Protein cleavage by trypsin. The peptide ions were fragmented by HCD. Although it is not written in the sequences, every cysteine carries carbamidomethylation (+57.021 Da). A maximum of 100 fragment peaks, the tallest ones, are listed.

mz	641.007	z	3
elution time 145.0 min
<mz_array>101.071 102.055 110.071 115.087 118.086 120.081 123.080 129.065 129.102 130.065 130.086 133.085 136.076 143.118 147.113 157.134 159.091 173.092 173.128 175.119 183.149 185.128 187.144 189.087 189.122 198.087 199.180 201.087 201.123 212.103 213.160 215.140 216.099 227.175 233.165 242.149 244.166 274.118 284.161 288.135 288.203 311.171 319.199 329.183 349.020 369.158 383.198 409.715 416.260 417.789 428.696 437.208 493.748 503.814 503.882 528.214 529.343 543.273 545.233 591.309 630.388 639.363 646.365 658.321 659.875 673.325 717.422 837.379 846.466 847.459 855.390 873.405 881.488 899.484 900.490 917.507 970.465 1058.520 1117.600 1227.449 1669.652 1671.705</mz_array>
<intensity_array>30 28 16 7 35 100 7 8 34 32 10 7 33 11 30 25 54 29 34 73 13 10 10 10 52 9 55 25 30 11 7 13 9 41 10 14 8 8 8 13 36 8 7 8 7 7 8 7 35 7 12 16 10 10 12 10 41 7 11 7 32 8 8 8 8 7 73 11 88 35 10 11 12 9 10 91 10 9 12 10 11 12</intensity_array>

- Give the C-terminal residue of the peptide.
  Residue: arginine (R).

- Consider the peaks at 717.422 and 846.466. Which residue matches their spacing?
  It works out to 129.044, which fits glutamate (E) (residue mass 129.043).

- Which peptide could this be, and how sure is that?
  * WSTSTIQSLAESTLQLR - almost certain, 99%

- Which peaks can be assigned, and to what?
  175.12 is y1 | 288.20 is y2 | 416.26 is y3 | 529.34 is y4 | 630.39 is y5 | 717.42 is y6 | 846.47 is y7 | 917.51 is y8 | 274.12 is b2 | 899.48 is y8-H2O | 545.23 is b5-H2O | 658.32 is b6-H2O | 873.41 is b8-H2O | 1058.52 is b10-NH3 | 311.17 is internal IQS-H2O | 329.18 is internal IQS | 101.07 is Q immonium | 102.06 is E immonium | 159.09 is W immonium | 900.49 is y8-H2O iso1

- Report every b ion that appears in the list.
  b2.

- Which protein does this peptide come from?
  Leptin receptor (LEPR, P48357), residues 449 to 465.